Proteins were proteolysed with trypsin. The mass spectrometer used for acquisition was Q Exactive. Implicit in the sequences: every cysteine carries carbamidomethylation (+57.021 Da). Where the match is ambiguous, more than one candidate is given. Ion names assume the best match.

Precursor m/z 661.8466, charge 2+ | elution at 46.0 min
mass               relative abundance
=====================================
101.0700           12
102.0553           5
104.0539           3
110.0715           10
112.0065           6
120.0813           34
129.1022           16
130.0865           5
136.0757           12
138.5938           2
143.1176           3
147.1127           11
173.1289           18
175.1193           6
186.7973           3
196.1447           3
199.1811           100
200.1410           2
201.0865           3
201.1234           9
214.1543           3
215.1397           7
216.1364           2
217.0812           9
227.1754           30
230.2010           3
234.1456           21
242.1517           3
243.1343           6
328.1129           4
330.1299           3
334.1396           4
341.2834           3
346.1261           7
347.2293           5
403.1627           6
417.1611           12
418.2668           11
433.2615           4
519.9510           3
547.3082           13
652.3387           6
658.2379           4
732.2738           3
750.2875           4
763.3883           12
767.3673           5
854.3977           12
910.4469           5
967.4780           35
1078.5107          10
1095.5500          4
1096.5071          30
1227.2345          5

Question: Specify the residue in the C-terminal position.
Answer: K = lysine.

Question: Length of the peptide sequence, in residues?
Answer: A total of 12 residues.

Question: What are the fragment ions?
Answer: 147.1127 y1+ +K | 234.1456 y2+ +S | 347.2293 y3+ +I | 418.2668 y4+ +A | 547.3082 y5+ +E | 763.3883 y7+ +SE | 910.4469 y8+ +F | 967.4780 y9+ +G | 1096.5071 y10+ +E | 227.1754 b2+ +LL | 129.1022 y1-H2O+ | 130.0865 y1-NH3+ | 216.1364 y2-H2O+ | 1078.5107 y10-H2O+ | 199.1811 a2+ | 173.1289 int(IS-CO) | 201.0865 int(EA) | 201.1234 int(IS) | 215.1397 int(LE-CO) | 217.0812 int(SE) | 243.1343 int(LE) | 328.1129 int(SEE-H2O) | 330.1299 int(EEA) | 334.1396 int(EGF) | 346.1261 int(SEE) | 417.1611 int(SEEA) | 102.0553 immonium E | 120.0813 immonium F

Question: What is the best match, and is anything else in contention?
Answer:
1. LLEGFSEEAISK [confident, 99%]

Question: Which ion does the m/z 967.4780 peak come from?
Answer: For m/z 967.4780, the assignment is y9+: the last 9 residues (GFSEEAISK), charge 1+.

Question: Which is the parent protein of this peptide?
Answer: Uncharacterized protein (TPE_0441, S5ZK42, Treponema pedis), residues 100 to 111.